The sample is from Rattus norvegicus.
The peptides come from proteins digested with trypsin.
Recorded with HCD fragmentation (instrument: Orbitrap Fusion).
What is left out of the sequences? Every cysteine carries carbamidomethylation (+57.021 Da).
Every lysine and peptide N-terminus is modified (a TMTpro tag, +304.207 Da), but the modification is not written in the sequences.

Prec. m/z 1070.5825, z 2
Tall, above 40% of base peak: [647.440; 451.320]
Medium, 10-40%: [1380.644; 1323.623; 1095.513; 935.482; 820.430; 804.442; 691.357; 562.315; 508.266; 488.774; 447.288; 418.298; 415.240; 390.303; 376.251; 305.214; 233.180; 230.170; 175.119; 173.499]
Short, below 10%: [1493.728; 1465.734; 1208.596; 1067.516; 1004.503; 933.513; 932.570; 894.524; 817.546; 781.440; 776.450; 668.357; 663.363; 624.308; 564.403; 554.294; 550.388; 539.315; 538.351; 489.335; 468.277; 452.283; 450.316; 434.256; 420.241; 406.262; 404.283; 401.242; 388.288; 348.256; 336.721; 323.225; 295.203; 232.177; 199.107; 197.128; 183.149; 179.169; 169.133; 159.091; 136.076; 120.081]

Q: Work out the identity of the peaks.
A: 647.440 -> y3, 451.320 -> y1, 305.214 -> whole tag, 691.357 -> b4, 562.315 -> b3, 376.251 -> b1, 804.442 -> b5, 935.482 -> b6, 1380.644 -> b10, 1095.513 -> b7, 1323.623 -> b9, 447.288 -> b2, 817.546 -> y5, 348.256 -> a1, 169.133 -> PV-CO internal, 550.388 -> y2, 1067.516 -> a7, 1493.728 -> b11, 776.450 -> a5, 663.363 -> a4, 1208.596 -> b8, 197.128 -> PV internal, 932.570 -> y6, 1465.734 -> a11

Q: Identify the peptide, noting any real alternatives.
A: AADELMCIDGIPVK
Estimated probability: 0.99
Alternative assignments: n/a

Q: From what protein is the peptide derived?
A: Membrane-associated guanylate kinase, WW and PDZ domain-containing protein 3 (Magi3, Q9JK71), residues 772 to 785; it is shared, with other genes numbering 1.

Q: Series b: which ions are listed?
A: b1, b2, b3, b4, b5, b6, b7, b8, b9, b10 and b11.